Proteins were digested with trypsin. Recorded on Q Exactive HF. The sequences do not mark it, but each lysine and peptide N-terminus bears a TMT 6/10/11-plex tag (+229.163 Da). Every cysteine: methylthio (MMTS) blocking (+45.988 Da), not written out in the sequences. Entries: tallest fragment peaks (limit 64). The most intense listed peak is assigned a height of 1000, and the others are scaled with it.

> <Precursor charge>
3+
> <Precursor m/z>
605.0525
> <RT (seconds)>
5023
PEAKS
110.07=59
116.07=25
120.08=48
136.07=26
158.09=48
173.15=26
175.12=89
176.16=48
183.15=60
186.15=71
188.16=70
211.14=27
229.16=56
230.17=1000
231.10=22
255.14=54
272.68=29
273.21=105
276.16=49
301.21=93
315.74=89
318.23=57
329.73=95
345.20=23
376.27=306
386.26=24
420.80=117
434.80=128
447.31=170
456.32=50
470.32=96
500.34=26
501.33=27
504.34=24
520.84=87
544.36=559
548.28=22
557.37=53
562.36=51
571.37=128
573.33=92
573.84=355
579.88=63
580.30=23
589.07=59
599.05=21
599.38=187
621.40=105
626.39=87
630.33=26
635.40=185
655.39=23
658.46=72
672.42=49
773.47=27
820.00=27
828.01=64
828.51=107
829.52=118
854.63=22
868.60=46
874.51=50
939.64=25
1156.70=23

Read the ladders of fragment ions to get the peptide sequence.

With a charge of 3+, the precursor at m/z 605.0525 amounts to 1812.136 Da as a neutral molecule.

The y series is read from the C-terminus and starts from water plus a proton (19.018):
y1 376.27: +357.25 = K(+229.16)
y2 447.31: +71.04 = A
y3 544.36: +97.05 = P
y4 672.42: +128.06 = Q
y5 773.47: +101.05 = T
y6 874.51: +101.04 = T
From the last y ion up to MH+: 938.63 = a gap of unknown composition

Starting from a proton (1.007), the b series reads from the N-terminus:
b1 301.21: +300.20 = A with the terminal +229.16
b2 658.46: +357.25 = K(+229.16)
b4 868.60: +210.14 = maybe L/I + P; order not shown
b5 939.64: +71.04 = A

These singly charged ions give only part of the sequence: AK(210.14 Da)ATTQPAK.

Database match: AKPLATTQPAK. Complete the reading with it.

210.14 Da is PL, whose residues add up to 210.137.
Calculated mass 1812.144 Da; observed 1812.136 Da.

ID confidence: 0.99
Matched peaks: y1 (376.27), y2 (447.31), y3 (544.36), y3 2+ (272.68), y4 (672.42), y5 (773.47), y6 (874.51), b1 (301.21), b2 (658.46), b2 2+ (329.73), b4 (868.60), b4 2+ (434.80), b5 (939.64), b5 2+ (470.32), b6 2+ (520.84), b7 2+ (571.37), b8 2+ (635.40), y4-NH3 (655.39), b7-H2O 2+ (562.36), b8-H2O 2+ (626.39), a1 (273.21), precursor-H2O 3+ (599.05), precursor-NH3 3+ (599.38), internal PL-CO (183.15), internal PL (211.14), tag ion (230.17)